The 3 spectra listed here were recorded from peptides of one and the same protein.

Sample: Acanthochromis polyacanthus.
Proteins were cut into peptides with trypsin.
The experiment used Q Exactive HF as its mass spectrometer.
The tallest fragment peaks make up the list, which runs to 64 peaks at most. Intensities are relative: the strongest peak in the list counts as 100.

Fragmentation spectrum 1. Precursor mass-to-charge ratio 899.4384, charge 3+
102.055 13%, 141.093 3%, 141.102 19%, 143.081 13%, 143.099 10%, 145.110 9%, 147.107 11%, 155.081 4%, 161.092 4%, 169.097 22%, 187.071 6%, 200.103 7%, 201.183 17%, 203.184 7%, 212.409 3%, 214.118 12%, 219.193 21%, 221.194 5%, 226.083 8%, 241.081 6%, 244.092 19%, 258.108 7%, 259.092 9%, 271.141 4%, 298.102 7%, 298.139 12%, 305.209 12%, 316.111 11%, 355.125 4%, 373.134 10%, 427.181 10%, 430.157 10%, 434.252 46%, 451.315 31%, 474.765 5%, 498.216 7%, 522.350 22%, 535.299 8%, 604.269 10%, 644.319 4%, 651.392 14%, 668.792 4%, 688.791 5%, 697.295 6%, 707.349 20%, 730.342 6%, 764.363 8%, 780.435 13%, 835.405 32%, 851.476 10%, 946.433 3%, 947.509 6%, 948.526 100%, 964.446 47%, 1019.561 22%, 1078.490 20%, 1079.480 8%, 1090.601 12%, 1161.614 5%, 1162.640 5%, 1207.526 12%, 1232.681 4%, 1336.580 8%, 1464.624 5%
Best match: (+304.21)-ETGDGAENEEGAAAAAPAEEAK(+304.21)
Estimated confidence: very high, 99%
Close rivals: none
Fragment matches: 102.055 (imm(E)); 141.102 (internal-AP-CO); 143.081 (internal-AA); 169.097 (internal-AP); 187.071 (internal-EG); 200.103 (internal-GAA); 214.118 (internal-AAA); 226.083 (internal-EN-H2O); 241.081 (internal-EE-H2O); 244.092 (internal-EN); 258.108 (internal-GAE); 259.092 (internal-EE); 271.141 (internal-GAAA); 298.102 (internal-EEG-H2O); 298.139 (internal-PAE); 305.209 (whole tag); 316.111 (internal-EEG); 355.125 (internal-ENE-H2O); 373.134 (internal-ENE); 427.181 (internal-PAEE); 430.157 (internal-NEEG); 434.252 (b1); 451.315 (y1); 474.765 (y6++); 498.216 (internal-PAEEA); 522.350 (y2); 535.299 (b2); 651.392 (y3); 707.349 (b4); 764.363 (b5); 780.435 (y4); 835.405 (b6); 851.476 (y5); 946.433 (b7-H2O); 948.526 (y6); 964.446 (b7); 1019.561 (y7); 1078.490 (b8); 1090.601 (y8); 1207.526 (b9); 1232.681 (y10); 1336.580 (b10); 1464.624 (b12)

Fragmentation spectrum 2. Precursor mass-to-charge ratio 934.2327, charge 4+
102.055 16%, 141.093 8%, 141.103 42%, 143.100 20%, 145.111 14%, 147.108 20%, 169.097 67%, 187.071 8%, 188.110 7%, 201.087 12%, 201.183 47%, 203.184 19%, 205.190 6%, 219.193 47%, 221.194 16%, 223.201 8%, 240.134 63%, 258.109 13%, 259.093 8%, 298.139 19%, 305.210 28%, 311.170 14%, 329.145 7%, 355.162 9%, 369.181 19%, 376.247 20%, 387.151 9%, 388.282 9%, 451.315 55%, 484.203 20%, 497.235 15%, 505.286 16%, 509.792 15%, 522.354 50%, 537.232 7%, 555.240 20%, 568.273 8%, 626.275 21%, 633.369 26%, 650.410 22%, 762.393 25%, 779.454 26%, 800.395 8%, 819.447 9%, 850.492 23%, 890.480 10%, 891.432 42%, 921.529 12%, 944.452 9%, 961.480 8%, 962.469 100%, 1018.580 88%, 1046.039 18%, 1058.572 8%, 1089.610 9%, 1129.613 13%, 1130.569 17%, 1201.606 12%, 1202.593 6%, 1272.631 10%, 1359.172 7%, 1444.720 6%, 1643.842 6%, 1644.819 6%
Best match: (+304.21)-AEGAEEAPAAAGEEAK(+304.21)PAEGEAAPAAEQAK(+304.21)
Estimated confidence: very high, 99%
Close rivals: none
Fragment matches: 102.055 (imm(E)); 141.103 (internal-AP-CO); 169.097 (internal-AP); 187.071 (internal-EG); 201.087 (internal-AE); 240.134 (internal-APA); 258.109 (internal-EQ); 259.093 (internal-EE); 298.139 (internal-EAP); 305.210 (whole tag); 311.170 (internal-APAA); 329.145 (internal-AEQ); 355.162 (internal-PAEG); 376.247 (b1); 387.151 (internal-EGAE); 451.315 (y1); 484.203 (internal-PAEGE); 497.235 (internal-PAAEQ); 505.286 (b2); 509.792 (y7++); 522.354 (y2); 555.240 (internal-PAEGEA); 568.273 (internal-PAAEQA); 650.410 (y3); 762.393 (b5); 779.454 (y4); 850.492 (y5); 891.432 (b6); 921.529 (y6); 944.452 (b7-H2O); 962.469 (b7); 1018.580 (y7); 1046.039 (b16++); 1089.610 (y8); 1129.613 (y17-H2O++); 1130.569 (b9); 1201.606 (b10); 1272.631 (b11); 1643.842 (y14)

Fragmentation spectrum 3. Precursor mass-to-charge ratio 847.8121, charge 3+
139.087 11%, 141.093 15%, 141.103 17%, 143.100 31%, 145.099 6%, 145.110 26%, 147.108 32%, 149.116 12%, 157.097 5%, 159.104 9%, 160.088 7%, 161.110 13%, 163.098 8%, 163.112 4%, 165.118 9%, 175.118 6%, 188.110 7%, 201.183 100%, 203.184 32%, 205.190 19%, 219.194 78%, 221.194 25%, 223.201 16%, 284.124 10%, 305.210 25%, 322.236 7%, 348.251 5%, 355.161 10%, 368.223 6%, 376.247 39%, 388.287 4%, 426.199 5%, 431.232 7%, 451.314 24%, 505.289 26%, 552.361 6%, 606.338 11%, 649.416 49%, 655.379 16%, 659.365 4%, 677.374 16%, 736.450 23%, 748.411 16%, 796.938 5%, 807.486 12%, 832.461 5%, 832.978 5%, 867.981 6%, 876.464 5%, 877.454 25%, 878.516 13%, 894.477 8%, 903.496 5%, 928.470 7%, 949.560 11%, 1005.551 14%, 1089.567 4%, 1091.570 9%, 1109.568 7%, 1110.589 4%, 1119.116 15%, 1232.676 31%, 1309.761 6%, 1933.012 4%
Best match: (+304.21)-AETAAEK(+304.21)PGEAAASPTK(+304.21)
Estimated confidence: very high, 99%
Close rivals: none
Fragment matches: 284.124 (internal-PGE); 305.210 (whole tag); 348.251 (a1); 355.161 (internal-PGEA); 376.247 (b1); 426.199 (internal-PGEAA); 451.314 (y1); 505.289 (b2); 552.361 (y2); 606.338 (b3); 649.416 (y3); 655.379 (b7++); 659.365 (b4-H2O); 677.374 (b4); 736.450 (y4); 748.411 (b5); 796.938 (b10++); 807.486 (y5); 832.461 (b11++); 867.981 (b12++); 877.454 (b6); 878.516 (y6); 894.477 (b13-H2O++); 903.496 (b13++); 949.560 (y7); 1232.676 (y10); 1309.761 (b7)

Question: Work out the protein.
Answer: Myristoylated alanine-rich C-kinase substrate (A0A3Q1FGA3).

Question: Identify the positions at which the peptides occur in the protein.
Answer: AETAAEKPGEAAASPTK (12-28), ETGDGAENEEGAAAAAPAEEAK (144-165), AEGAEEAPAAAGEEAKPAEGEAAPAAEQAK (166-195).

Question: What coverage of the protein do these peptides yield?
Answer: Residue count: 69 covered of 270 total (26%).